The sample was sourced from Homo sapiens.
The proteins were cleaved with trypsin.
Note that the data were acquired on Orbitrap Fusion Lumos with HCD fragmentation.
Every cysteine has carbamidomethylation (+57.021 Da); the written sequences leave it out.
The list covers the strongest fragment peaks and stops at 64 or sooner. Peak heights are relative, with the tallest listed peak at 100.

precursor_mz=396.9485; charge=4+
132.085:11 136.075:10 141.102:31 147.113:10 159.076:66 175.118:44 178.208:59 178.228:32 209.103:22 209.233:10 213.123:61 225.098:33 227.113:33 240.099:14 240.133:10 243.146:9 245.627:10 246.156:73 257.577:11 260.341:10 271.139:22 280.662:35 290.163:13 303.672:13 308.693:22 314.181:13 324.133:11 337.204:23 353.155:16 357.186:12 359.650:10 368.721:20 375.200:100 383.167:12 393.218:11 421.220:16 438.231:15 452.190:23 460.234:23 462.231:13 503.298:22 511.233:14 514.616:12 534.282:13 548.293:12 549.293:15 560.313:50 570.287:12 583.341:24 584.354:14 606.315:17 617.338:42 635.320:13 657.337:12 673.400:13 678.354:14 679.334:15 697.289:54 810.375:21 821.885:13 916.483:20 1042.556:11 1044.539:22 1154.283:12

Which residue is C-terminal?
R = arginine.

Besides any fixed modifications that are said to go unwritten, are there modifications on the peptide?
Yep: a diglycine remnant of ubiquitin on K11.

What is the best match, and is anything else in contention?
SASASHQADIK(gg)EAR 0.99

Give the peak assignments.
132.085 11 unknown
136.075 10 unknown
141.102 31 unknown
147.113 10 unknown
159.076 66 b2
175.118 44 y1
178.208 59 unknown
178.228 32 unknown
209.103 22 unknown
209.233 10 unknown
213.123 61 unknown
225.098 33 unknown
227.113 33 unknown
240.099 14 unknown
240.133 10 unknown
243.146 9 unknown
245.627 10 unknown
246.156 73 y2
257.577 11 unknown
260.341 10 unknown
271.139 22 unknown
280.662 35 unknown
290.163 13 unknown
303.672 13 unknown
308.693 22 unknown
314.181 13 unknown
324.133 11 unknown
337.204 23 unknown
353.155 16 int. SHQ
357.186 12 y3-H2O
359.650 10 unknown
368.721 20 unknown
375.200 100 y3
383.167 12 int. SASH
393.218 11 unknown
421.220 16 unknown
438.231 15 unknown
452.190 23 int. HQAD
460.234 23 unknown
462.231 13 unknown
503.298 22 unknown
511.233 14 unknown
514.616 12 unknown
534.282 13 unknown
548.293 12 unknown
549.293 15 unknown
560.313 50 unknown
570.287 12 unknown
583.341 24 unknown
584.354 14 unknown
606.315 17 unknown
617.338 42 y4
635.320 13 unknown
657.337 12 unknown
673.400 13 unknown
678.354 14 unknown
679.334 15 unknown
697.289 54 unknown
810.375 21 unknown
821.885 13 unknown
916.483 20 y7
1042.556 11 unknown
1044.539 22 y8
1154.283 12 unknown